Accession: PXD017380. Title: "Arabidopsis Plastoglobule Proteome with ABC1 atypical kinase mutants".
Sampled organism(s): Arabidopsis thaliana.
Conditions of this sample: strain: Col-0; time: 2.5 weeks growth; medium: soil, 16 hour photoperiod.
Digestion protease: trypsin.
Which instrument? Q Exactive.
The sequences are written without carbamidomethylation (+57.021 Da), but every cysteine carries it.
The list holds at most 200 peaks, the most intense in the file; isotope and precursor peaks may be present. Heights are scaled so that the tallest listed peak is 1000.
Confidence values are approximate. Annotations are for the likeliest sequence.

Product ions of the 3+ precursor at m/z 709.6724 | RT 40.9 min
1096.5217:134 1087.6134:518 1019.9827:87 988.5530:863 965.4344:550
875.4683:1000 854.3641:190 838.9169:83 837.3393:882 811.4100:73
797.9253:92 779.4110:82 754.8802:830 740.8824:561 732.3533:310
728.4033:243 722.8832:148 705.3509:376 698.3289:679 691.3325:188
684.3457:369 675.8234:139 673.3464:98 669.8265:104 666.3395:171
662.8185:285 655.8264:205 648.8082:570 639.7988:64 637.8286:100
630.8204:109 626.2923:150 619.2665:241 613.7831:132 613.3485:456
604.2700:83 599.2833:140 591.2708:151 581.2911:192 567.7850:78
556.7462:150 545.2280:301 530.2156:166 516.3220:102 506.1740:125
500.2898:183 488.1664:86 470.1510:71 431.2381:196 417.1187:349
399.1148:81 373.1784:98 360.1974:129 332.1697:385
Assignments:
506.1740,y5+
619.2665,y6+ +L
732.3533,y7+ +L
373.1784,b3+ +DTR
545.2280,b5+ +GD
837.3393,b7+ +YE
965.4344,b8+ +K
556.7462,b9++ +M[Oxidation]
662.8185,b11++ +LV
698.3289,b12++ +A
754.8802,b13++ +L
811.4100,b14++ +L
488.1664,y5-H2O+
604.2700,b10-H2O++
360.1974,internal M[Oxidation]LV
Assignment: DTRGDYEKM[Oxidation]LVALLGEDDA 0.99
Modified residues: oxidation on M9
Theoretical neutral mass: 2125.9838 Da
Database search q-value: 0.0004